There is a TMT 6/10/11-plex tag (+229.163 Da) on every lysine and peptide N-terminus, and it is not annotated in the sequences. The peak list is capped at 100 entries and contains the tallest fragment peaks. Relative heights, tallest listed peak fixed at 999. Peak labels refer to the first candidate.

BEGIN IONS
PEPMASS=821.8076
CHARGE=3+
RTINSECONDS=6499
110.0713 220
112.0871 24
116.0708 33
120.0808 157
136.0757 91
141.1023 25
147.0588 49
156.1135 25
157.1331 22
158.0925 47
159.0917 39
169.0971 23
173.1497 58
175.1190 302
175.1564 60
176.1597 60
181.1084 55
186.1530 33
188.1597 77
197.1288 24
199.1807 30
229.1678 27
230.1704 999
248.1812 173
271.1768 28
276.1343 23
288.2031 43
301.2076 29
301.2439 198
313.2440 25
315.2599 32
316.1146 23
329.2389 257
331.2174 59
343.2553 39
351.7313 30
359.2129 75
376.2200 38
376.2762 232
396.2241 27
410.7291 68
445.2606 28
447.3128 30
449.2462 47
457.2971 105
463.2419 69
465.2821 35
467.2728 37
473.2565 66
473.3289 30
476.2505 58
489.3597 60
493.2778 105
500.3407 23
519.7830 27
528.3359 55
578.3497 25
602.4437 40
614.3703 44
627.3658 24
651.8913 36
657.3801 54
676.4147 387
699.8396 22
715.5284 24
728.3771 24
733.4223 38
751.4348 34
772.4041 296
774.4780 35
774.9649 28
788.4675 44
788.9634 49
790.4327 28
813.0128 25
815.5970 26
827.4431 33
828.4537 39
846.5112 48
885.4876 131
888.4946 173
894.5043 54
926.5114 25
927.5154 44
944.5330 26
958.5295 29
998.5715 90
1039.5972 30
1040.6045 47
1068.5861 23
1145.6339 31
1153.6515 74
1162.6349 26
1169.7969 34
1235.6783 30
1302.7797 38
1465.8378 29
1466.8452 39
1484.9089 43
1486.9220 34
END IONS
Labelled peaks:
| m/z | ion |
|---|---|
| 175.1190 | y1+ +R |
| 288.2031 | y2+ +I |
| 676.4147 | y6+ |
| 396.2241 | y7++ +D |
| 888.4946 | y8+ +P |
| 1302.7797 | y10+ +GK |
| 651.8913 | y10++ |
| 1465.8378 | y11+ +Y |
| 733.4223 | y11++ |
| 846.5112 | y13++ +LL |
| 329.2389 | b1+ +V |
| 457.2971 | b2+ +Q |
| 528.3359 | b3+ +A |
| 657.3801 | b4+ +E |
| 772.4041 | b5+ +D |
| 885.4876 | b6+ +L |
| 998.5715 | b7+ +L |
| 788.4675 | b10++ +YGK |
| 894.5043 | b12++ +PD |
| 958.5295 | b14++ +GA |
| 158.0925 | y1-NH3+ |
| 271.1768 | y2-NH3+ |
| 614.3703 | y9-H2O++ |
| 301.2439 | a1+ |
| 500.3407 | a3+ |
| 276.1343 | int(GAF) |
| 316.1146 | int(AED) |
| 578.3497 | int(YGK) |
| 627.3658 | int(GKPD) |
| 112.0871 | immonium R-NH3 |
| 120.0808 | immonium F |
| 136.0757 | immonium Y |
| 230.1704 | whole tag |
| 788.9634 | b10++ M+1 |
| 1466.8452 | y11+ M+1 |
Call: VQAEDLLYGKPDGAFLIR (prob. 99%)
Modifications: only the fixed ones | Elemental formula: C108[13C]8H185N25[15N]2O31 | Precursor mass error: +2.9 ppm | Matched intensity: 57% | Cleavages seen: 14 of 17 | Source protein: Phosphatidylinositol 3-kinase regulatory subunit gamma (PIK3R3, Q92569) | Protein positions: 366-383 | Protein's organism: Homo sapiens | Neutral mass: 2462.401 Da | Residues the ladder does not order: G9-K10, G13-A14, F15-L16

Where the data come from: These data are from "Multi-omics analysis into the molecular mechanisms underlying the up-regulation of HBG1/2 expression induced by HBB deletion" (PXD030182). Sample organism: Homo sapiens. Experimental condition: strain: HUDEP2; material: cells; mixed conditions: wild type and HBB knockout. The protein sample was treated with trypsin for digestion. Instrument = LTQ Orbitrap; fragmentation = HCD.